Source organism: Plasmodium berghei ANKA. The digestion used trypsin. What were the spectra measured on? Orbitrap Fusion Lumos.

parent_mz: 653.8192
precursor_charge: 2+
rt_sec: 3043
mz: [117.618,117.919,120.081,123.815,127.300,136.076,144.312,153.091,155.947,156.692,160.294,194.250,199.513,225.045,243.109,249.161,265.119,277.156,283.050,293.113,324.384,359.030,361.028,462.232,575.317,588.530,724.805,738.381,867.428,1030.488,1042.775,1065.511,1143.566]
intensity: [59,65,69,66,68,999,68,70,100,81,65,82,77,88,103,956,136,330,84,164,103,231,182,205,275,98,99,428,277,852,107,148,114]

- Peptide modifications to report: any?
  Modifications to report: none.

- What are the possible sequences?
  YLYEYIGNSGK
Probability: 99%

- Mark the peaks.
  [(136.076, "immonium Y"), (249.161, "a2"), (265.119, "YE-CO internal"), (277.156, "b2"), (293.113, "YE internal"), (462.232, "y5"), (575.317, "y6"), (738.381, "y7"), (867.428, "y8"), (1030.488, "y9"), (1143.566, "y10")]

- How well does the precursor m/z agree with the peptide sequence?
  Error in ppm: -0.2 (calculated m/z 653.8193).